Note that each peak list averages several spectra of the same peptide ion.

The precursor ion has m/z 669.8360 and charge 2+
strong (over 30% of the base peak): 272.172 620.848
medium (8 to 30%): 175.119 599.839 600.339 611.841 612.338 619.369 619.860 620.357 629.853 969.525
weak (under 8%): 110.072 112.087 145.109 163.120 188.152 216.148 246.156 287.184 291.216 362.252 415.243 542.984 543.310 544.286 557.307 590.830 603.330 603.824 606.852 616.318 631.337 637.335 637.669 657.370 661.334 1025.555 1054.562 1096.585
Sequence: (itraq4)-AAQEISRS(ph)PR
Confidence in the match: 95%
Molecular formula: C49[13C]3H92N18[15N]O20P; Monoisotopic mass: 1337.6575 Da; Bonds covered: 7 of 9; Protein's organism: Mus musculus
Identified fragments:
- immonium R-NH3, 112.09
- cleaved tag, 145.11
- y1+, 175.12
- a1+, 188.15
- b1+, 216.15
- y2+, 272.17
- b2+, 287.18
- b3+, 415.24
- b4+, 544.29
- precursor-H3PO4++, 620.85
- b5+, 657.37
- b8-H3PO4+, 969.53
- y9-H3PO4+, 1025.56

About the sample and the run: The sample originates from Mus musculus. These are HCD spectra.